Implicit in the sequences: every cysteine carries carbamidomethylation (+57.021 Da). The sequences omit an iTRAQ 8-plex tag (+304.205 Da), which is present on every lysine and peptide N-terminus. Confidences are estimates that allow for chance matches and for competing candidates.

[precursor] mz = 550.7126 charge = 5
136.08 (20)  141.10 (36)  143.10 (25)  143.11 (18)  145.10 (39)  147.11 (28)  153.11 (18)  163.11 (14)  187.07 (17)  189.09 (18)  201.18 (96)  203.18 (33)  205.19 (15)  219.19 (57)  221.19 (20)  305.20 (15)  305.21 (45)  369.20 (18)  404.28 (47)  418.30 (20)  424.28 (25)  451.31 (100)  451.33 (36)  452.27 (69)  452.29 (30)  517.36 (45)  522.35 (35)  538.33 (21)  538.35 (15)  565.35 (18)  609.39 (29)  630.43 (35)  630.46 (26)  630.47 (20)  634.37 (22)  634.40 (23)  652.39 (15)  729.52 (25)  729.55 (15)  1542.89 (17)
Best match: FLSLTDKEILGEGDTAK (high)
Modified residues: only the fixed ones | Theoretical neutral mass: 2748.5677 Da | Mass error: -14.9 ppm | Explained intensity: 12% | Observed mass: 2748.527 Da | Residues the ladder does not order: L2-S3, L4-E8, I9-T15, A16-K17
Peaks accounted for:
136.08 (20)[n/a]  141.10 (36)[n/a]  143.10 (25)[n/a]  143.11 (18)[n/a]  145.10 (39)[n/a]  147.11 (28)[n/a]  153.11 (18)[n/a]  163.11 (14)[n/a]  187.07 (17)[n/a]  189.09 (18)[n/a]  201.18 (96)[n/a]  203.18 (33)[n/a]  205.19 (15)[n/a]  219.19 (57)[n/a]  221.19 (20)[n/a]  305.20 (15)[n/a]  305.21 (45)[whole tag]  369.20 (18)[n/a]  404.28 (47)[n/a]  418.30 (20)[n/a]  424.28 (25)[n/a]  451.31 (100)[n/a]  451.33 (36)[n/a]  452.27 (69)[n/a]  452.29 (30)[b1]  517.36 (45)[n/a]  522.35 (35)[y2]  538.33 (21)[n/a]  538.35 (15)[n/a]  565.35 (18)[n/a]  609.39 (29)[n/a]  630.43 (35)[n/a]  630.46 (26)[n/a]  630.47 (20)[n/a]  634.37 (22)[n/a]  634.40 (23)[n/a]  652.39 (15)[b3]  729.52 (25)[n/a]  729.55 (15)[n/a]  1542.89 (17)[b8]

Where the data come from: Sample origin: Arachis hypogaea. Cleaved with trypsin. Spectrometer: TripleTOF 5600.